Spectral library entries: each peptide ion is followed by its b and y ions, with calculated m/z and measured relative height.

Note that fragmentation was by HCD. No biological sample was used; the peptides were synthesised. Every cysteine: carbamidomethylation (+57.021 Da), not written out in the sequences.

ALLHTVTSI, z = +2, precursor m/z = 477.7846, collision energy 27
110.071:5[imm(H)]  132.102:78[y1]  185.128:11[b2]  219.134:100[y2]
298.213:1[b3]  318.197:1[b6++]  320.182:10[y3]  368.721:4[b7++]
385.724:1[y7++]  412.237:4[b8++]  435.271:17[b4]  520.298:1[y5]
536.319:26[b5]  635.388:35[b6]  657.357:2[y6]  736.435:43[b7]
770.441:13[y7]  823.467:28[b8]  883.525:1[y8]

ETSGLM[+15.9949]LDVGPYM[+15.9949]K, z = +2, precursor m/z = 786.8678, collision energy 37
147.113:16[y1]  231.098:12[b2]  294.148:63[y2]  375.151:8[b4]
457.212:14[y3]  488.235:8[b5]  554.264:58[y4]  611.286:100[y5]
635.271:2[b6]  710.354:46[y6]  825.381:34[y7]  938.465:28[y8]
1085.501:10[y9]  1198.585:1[y10]  1255.606:1[y11]  1342.638:1[y12]

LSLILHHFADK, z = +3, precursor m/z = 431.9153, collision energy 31
147.113:54[y1]  201.123:100[b2]  262.140:29[y2]  309.156:8[y5++]
314.207:47[b3]  333.177:21[y3]  377.685:45[y6++]  427.292:5[b4]
434.227:56[y7++]  480.245:35[y4]  490.769:55[y8++]  547.311:49[y9++]
590.827:91[y10++]  617.304:66[y5]  754.363:57[y6]  867.447:66[y7]
980.531:23[y8]

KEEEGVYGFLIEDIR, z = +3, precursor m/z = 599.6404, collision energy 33
175.119:26[y1]  258.145:2[b2]  288.203:42[y2]  323.182:8[y5++]
379.724:3[y6++]  387.187:4[b3]  403.230:21[y3]  418.195:4[b7++]
446.706:6[b8++]  453.258:1[y7++]  516.230:3[b4]  532.273:76[y4]
573.251:6[b5]  633.324:2[b11++]  645.357:100[y5]  672.320:30[b6]
758.441:40[y6]  835.383:6[b7]  892.405:32[b8]  905.509:6[y7]
962.531:11[y8]  1039.473:28[b9]  1125.594:2[y9]  1152.557:11[b10]

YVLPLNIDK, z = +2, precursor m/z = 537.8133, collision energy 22
147.113:1[y1]  262.140:1[y2]  263.139:100[b2]  350.205:5[y6++]
375.224:1[y3]  376.223:26[b3]  406.747:34[y7++]  456.282:1[y8++]
473.276:1[b4]  489.267:1[y4]  586.360:1[b5]  602.351:1[y5]
699.404:67[y6]  700.403:17[b6]  812.488:57[y7]  813.487:18[b7]
911.556:3[y8]  928.514:1[b8]

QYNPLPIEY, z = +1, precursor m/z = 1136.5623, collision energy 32
182.081:2[y1]  292.129:56[b2]  311.124:19[y2]  406.172:66[b3]
424.208:5[y3]  503.225:35[b4]  521.261:100[y4]  616.309:12[b5]
634.345:7[y5]  713.362:3[b6]  731.397:13[y6]  826.446:1[b7]
845.440:1[y7]  955.488:1[b8]

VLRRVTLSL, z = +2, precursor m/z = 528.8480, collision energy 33
132.102:37[y1]  213.160:11[b2]  219.134:100[y2]  263.185:12[b4++]
312.719:7[b5++]  332.218:8[y3]  363.243:15[b6++]  369.261:7[b3]
419.785:21[b7++]  422.772:10[y7++]  433.266:5[y4]  463.301:61[b8++]
479.314:9[y8++]  532.334:10[y5]  688.435:14[y6]  844.536:2[y7]

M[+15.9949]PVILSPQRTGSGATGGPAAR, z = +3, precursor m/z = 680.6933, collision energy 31
175.119:3[y1]  245.095:18[b2]  344.164:26[b3]  457.248:12[b4]
528.289:6[y6]  570.332:6[b5]  579.802:3[y13++]  629.337:5[y7]
692.358:41[y15++]  735.874:73[y16++]  757.395:3[y9]  792.416:100[y17++]
848.958:74[y18++]  898.492:28[y19++]  901.449:4[y11]  947.019:16[y20++]

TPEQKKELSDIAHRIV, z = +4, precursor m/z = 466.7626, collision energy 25
118.086:2[y1]  199.108:8[b2]  231.170:1[y2]  262.669:12[y4++]
298.187:9[y5++]  328.150:2[b3]  354.729:20[y6++]  356.703:5[b6++]
386.200:1[b10+++]  387.271:6[y3]  421.224:4[b7++]  423.894:1[b11+++]
427.582:7[y11+++]  447.573:1[b12+++]  455.759:42[y8++]  470.281:2[y12+++]
477.766:2[b8++]  493.260:2[b13+++]  512.301:8[y9++]  512.967:5[y13+++]
521.282:1[b9++]  524.330:24[y4]  545.293:2[b14+++]  555.981:29[y14+++]
576.822:10[y10++]  578.796:30[b10++]  582.988:2[b15+++]  584.304:2[b5]
588.332:100[y15+++]  595.367:12[y5]  635.338:14[b11++]  640.870:3[y11++]
670.856:3[b12++]  704.917:1[y12++]  708.452:1[y6]  768.946:1[y13++]
833.468:1[y14++]  910.510:1[y8]

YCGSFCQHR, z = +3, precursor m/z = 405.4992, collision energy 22
156.593:1[y2++]  175.119:6[y1]  220.622:1[y3++]  300.637:3[y4++]
312.178:7[y2]  324.101:12[b2]  374.171:10[y5++]  381.123:1[b3]
417.687:8[y6++]  440.236:9[y3]  446.198:100[y7++]  468.155:1[b4]
520.689:1[b8++]  526.213:77[y8++]  600.267:9[y4]  615.223:1[b5]
747.336:4[y5]  834.368:2[y6]  891.389:1[y7]

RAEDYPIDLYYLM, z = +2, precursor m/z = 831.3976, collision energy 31
150.058:11[y1]  263.142:28[y2]  357.188:2[b3]  366.669:12[b6++]
423.211:5[b7++]  426.206:2[y3]  472.215:26[b4]  480.725:36[b8++]
537.267:17[b9++]  618.798:6[b10++]  635.278:34[b5]  700.330:1[b11++]
732.331:1[b6]  845.415:10[b7]  960.442:100[b8]  1073.526:77[b9]
1190.580:1[y9]  1236.589:73[b10]  1399.653:35[b11]  1512.737:2[b12]

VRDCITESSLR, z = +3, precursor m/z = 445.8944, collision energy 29
175.119:21[y1]  188.121:1[y3++]  256.177:2[b2]  266.121:6[b4++]
288.203:8[y2]  346.682:2[y6++]  371.204:16[b3]  373.187:37[b6++]
375.235:18[y3]  462.267:91[y4]  531.234:100[b4]  591.310:89[y5]
618.804:1[y10++]  644.318:40[b5]  692.357:84[y6]  745.366:10[b6]
874.409:5[b7]